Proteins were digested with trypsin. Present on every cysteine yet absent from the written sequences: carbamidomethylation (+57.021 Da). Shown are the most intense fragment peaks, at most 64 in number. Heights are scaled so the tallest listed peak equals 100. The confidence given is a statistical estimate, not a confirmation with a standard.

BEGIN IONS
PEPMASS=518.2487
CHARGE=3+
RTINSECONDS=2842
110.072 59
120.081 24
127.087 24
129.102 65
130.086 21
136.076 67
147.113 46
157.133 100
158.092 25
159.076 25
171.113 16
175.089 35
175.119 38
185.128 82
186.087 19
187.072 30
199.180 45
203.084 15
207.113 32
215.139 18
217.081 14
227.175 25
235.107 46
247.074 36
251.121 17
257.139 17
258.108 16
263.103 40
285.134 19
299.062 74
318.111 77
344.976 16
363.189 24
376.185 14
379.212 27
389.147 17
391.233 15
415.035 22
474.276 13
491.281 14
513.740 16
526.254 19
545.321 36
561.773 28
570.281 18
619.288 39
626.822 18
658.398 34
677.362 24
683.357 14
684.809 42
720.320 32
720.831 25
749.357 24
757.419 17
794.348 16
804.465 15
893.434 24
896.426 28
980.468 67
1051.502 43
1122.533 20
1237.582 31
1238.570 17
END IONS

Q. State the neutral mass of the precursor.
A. Computed: 1551.724 Da. Method: (m/z − 1.00728) × 3.

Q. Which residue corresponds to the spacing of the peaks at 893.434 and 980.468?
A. Spacing 87.034 -> serine (S), residue mass 87.032.

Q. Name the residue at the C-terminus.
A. K (lysine).

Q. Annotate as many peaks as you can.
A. 147.113 (y1); 363.189 (y3); 491.281 (y4); 677.362 (y5); 893.434 (y7); 980.468 (y8); 1051.502 (y9); 526.254 (y9^2); 1122.533 (y10); 561.773 (y10^2); 1237.582 (y11); 619.288 (y11^2); 684.809 (y12^2); 720.320 (y13^2); 185.128 (b2); 129.102 (y1-H2O); 130.086 (y1-NH3); 157.133 (a2); 258.108 (internal-DAA); 318.111 (internal-AMD); 389.147 (internal-AMDA)

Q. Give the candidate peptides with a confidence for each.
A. IAMDAASSEWKSEK
Confidence in the match: almost certain, 99%
Could also be: nothing close

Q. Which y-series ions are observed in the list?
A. y1, y3, y4, y5, y7, y8, y9, y10, y11, y12 and y13.

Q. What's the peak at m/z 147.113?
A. Ion y1 is the peak at m/z 147.113: the last residue (K), charge 1+.

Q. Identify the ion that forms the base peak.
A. Assignment for m/z 157.133: a2, i.e. the first 2 residues (IA), charge 1+, minus CO.